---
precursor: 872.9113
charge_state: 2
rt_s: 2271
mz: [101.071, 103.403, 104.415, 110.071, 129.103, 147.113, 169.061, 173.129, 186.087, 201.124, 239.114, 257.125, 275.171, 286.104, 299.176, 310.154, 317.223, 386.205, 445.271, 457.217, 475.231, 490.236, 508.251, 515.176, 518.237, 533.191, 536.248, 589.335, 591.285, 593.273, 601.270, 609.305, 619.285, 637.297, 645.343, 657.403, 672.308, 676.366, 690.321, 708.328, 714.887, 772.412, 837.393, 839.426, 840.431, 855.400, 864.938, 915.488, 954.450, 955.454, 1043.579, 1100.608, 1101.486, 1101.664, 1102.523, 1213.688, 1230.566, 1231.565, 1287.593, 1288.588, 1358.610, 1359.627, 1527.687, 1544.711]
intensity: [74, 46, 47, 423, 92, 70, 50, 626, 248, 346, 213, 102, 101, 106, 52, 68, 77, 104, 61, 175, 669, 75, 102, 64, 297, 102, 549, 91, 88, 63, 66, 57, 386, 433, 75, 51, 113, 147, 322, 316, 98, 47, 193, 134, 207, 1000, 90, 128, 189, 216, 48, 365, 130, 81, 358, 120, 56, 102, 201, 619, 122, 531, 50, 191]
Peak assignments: y1 +K at 147.113, y3 +AV at 317.223, y4 +Q at 445.271, y6 +GS at 589.335, y7 +S at 676.366, y8 +Y at 839.426, y9 +D at 954.450, y11 +EF at 1230.566, y12 +G at 1287.593, y13 +A at 1358.610, b2 +SI at 201.124, b4 +GQ at 386.205, y1-H2O at 129.103, a2 at 173.129, Imm-Q at 101.071, y8+i at 840.431, y9+i at 955.454, y11+i at 1231.565, y12+i at 1288.588
Plausible peptides:
1. SIGQAGEFDYSGSQAVK isolated at M+1, very likely
Modifications: none | Calculated mass: 1742.8111 Da | Matched intensity: 28% | Bond coverage: 11 of 16 | Source protein: Carbamoyl-phosphate synthase [ammonia], mitochondrial (CPS1, P31327) | Protein positions: 434-450 | Taxon: Homo sapiens | Measured neutral mass: 1743.808 Da (M+1 peak) | Order taken from the database: S1-I2, G3-Q4, E7-F8, G12-S13, A15-V16

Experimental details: The sample derives from Homo sapiens. Fragmentation technique: HCD.